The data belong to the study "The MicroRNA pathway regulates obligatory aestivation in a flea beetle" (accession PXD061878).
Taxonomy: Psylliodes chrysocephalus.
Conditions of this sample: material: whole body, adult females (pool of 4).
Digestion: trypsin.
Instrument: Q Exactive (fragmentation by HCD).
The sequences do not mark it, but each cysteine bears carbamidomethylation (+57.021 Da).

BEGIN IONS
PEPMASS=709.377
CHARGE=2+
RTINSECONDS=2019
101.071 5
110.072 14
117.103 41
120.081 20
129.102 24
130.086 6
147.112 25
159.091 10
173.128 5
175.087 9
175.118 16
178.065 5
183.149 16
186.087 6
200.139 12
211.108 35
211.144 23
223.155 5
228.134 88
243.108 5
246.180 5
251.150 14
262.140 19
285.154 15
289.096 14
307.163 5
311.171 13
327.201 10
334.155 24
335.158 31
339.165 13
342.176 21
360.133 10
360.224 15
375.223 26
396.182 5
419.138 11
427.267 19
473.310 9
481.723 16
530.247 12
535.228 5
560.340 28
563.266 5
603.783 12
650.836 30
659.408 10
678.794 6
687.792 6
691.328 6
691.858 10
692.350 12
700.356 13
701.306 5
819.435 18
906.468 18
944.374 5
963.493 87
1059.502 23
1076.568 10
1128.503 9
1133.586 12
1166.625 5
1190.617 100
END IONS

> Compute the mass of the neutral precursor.
Take the m/z, subtract 1.00728, multiply what remains by 2, and you get 1416.739 Da.

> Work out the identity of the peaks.
101.071  imm. Q
129.102  y1-H2O
130.086  y1-NH3
147.112  y1
186.087  QG internal
200.139  a2
211.108  b2-NH3
228.134  b2
243.108  QGG internal
246.180  y2
285.154  b3
327.201  LNV internal
342.176  b4
360.224  y3
473.310  y4
560.340  y5
650.836  y13-H2O 2+
659.408  y6
819.435  y7
906.468  y8
963.493  y9
1076.568  y10
1133.586  y11
1190.617  y12

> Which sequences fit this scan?
VQGGIGSCVSLNVK
Probability correct: 99%

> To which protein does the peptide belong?
Protein transport protein SEC23 (PSYICH_LOCUS8254, A0A9P0CWT3), residues 423 to 436 (not unique: other genes encoding it, 1).

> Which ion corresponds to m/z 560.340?
Identity of m/z 560.340: y5 - the last 5 residues (SLNVK), charge 1+.

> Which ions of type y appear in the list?
y1, y2, y3, y4, y5, y6, y7, y8, y9, y10, y11 and y12.

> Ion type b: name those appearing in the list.
b2, b3 and b4.